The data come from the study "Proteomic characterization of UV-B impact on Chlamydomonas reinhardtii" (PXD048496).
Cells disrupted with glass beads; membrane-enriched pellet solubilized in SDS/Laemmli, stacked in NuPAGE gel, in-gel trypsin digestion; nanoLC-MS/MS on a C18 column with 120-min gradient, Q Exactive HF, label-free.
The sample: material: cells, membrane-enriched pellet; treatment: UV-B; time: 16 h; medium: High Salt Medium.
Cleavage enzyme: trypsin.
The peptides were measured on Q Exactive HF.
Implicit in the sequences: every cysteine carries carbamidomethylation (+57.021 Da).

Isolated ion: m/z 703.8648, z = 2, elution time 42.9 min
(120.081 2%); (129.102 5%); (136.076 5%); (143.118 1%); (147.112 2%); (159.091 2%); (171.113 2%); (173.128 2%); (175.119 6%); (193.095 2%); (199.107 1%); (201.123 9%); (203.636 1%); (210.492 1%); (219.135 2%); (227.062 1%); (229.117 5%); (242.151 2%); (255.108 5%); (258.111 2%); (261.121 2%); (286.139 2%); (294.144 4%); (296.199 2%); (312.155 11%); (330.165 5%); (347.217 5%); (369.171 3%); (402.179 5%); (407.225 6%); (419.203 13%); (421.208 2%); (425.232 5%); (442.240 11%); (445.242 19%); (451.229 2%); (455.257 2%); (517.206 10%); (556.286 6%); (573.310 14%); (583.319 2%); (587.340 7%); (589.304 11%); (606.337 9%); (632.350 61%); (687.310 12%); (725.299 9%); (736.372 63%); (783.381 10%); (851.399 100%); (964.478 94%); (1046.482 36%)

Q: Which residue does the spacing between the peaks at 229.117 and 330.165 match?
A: Difference 101.048, in line with threonine (T) (residue mass 101.048).

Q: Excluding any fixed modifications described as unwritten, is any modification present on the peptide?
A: No, nothing to report.

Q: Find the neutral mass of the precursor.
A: Computed: 1405.715 Da. Method: (m/z − 1.00728) × 2.

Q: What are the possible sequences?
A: EVTLLDYGAGNVR
Confidence in the match: 99%
Could also be: -

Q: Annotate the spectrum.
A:
mz,ion
175.119,y1
573.310,y6
736.372,y7
851.399,y8
964.478,y9
229.117,b2
330.165,b3
556.286,y6-17
312.155,b3-18
201.123,a2
136.076,Imm-Y

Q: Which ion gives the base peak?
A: The ion y8 accounts for m/z 851.399: the last 8 residues (DYGAGNVR), charge 1+.

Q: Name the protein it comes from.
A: Uncharacterized protein (CHLRE_11g481500v5, A0A2K3D8R8), residues 43 to 55.

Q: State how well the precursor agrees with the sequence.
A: The m/z calculates to 703.8673, so the error is -3.6 ppm.